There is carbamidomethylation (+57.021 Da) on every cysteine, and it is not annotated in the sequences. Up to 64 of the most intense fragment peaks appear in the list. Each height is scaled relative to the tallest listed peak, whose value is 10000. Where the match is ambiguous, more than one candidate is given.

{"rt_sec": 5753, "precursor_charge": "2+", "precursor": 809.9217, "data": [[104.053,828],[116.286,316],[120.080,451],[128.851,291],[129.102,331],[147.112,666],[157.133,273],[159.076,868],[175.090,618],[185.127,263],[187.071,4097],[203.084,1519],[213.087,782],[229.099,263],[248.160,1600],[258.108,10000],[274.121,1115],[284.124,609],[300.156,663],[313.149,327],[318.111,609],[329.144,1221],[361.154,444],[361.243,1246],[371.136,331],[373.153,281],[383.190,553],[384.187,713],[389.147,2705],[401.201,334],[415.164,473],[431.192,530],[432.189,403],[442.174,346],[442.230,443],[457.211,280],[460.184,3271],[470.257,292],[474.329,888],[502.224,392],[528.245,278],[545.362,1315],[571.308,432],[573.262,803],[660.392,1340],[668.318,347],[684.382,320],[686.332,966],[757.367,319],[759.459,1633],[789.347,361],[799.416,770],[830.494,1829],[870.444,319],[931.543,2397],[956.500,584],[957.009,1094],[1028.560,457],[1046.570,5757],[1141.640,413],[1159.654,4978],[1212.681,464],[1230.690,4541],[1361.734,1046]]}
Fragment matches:
m/z 147.112: y1
m/z 248.160: y2
m/z 361.243: y3
m/z 474.329: y4
m/z 545.362: y5
m/z 660.392: y6
m/z 759.459: y7
m/z 830.494: y8
m/z 931.543: y9
m/z 1046.570: y10
m/z 1159.654: y11
m/z 1230.690: y12
m/z 1361.734: y13
m/z 187.071: b2
m/z 258.108: b3
m/z 389.147: b4
m/z 460.184: b5
m/z 573.262: b6
m/z 789.347: b8
m/z 129.102: y1-18
m/z 1028.560: y10-18
m/z 1141.640: y11-18
m/z 1212.681: y12-18
m/z 371.136: b4-18
m/z 442.174: b5-18
m/z 159.076: a2
m/z 361.154: a4
m/z 432.189: a5
m/z 157.133: int AL-28
m/z 175.090: int AM-28
m/z 185.127: int AL
m/z 203.084: int AM
m/z 274.121: int AAM
m/z 300.156: int ALD
m/z 401.201: int ALDT
m/z 431.192: int MALD
m/z 104.053: Imm-M
Candidate: DAAMALDTAVDALITK (prob. 0.99)
Modifications: none; Molecular formula: C69H119N17O25S; Precursor neutral mass: 1617.829 Da; Order taken from the database: D1-A2

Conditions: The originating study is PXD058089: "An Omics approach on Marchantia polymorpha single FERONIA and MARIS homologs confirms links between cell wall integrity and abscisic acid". The sample analysed here came from Marchantia polymorpha. The study compares Marchantia polymorpha knock-down mutants of the FERONIA homolog (Mpfer-1) and the MARIS homolog (Mpmri-1) with wild-type Tak-1 and Tak-2 by transcriptomics and proteomics. It asks how these cell wall integrity components regulate defense and abscisic acid responses. The sample: run type: fraction series; material: thallus with rhizoids; pooled conditions: Tak-1, Tak-2, Mpfer-1, Mpmri-1; extract: strong cation exchange fractionation; fraction: SCX fraction 6. Proteins were digested with trypsin. Precursors were fragmented using HCD; instrument: Q Exactive Plus.